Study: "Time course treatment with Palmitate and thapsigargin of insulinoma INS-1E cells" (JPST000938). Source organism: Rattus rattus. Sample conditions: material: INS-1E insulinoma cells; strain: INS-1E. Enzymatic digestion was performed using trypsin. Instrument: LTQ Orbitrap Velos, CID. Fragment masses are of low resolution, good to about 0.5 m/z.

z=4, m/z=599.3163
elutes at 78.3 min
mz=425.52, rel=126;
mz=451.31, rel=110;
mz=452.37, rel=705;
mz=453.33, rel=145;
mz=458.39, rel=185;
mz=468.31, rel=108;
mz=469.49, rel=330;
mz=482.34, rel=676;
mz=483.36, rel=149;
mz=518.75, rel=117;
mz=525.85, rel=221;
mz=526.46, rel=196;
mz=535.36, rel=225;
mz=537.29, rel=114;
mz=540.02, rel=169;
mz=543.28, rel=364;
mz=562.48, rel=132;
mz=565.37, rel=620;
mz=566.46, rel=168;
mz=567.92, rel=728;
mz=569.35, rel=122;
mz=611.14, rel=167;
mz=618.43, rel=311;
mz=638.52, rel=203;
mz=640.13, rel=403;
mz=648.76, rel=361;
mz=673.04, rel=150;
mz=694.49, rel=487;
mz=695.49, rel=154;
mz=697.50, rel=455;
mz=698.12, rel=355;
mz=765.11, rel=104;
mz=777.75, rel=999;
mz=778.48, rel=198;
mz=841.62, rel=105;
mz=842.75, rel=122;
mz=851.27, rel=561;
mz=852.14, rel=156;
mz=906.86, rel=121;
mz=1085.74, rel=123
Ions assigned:
m/z 452.37: b1
m/z 453.33: b1 M+1
m/z 469.49: y8^2
m/z 482.34: y4
m/z 483.36: y4 M+1
m/z 518.75: y13^3
m/z 525.85: y9^2
m/z 537.29: a2
m/z 565.37: b2
m/z 566.46: b2 M+1
m/z 567.92: y14^3
m/z 640.13: y11^2
m/z 648.76: y16^3
m/z 673.04: b8^2
m/z 694.49: b3
m/z 695.49: b3 M+1
m/z 697.50: y12^2
m/z 765.11: b10^2
m/z 777.75: y13^2
m/z 841.62: b4
m/z 851.27: y14^2
What it could be:
- [iTRAQ8plex]-FLEM[Oxidation]C[Carbamidomethyl]DDLLARVEPPLR (99%)
Mods: an iTRAQ 8-plex tag on the N-terminus, oxidation on M4 and carbamidomethylation on C5
Calculated mass: 2393.2390 Da
Matched intensity: 69%
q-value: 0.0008
Protein: Heat shock 70 kDa protein 4 (Hspa4, O88600)
Measured neutral mass: 2393.236 Da
Stretches of unproven order: D7-L8, R11-E13, P14-R17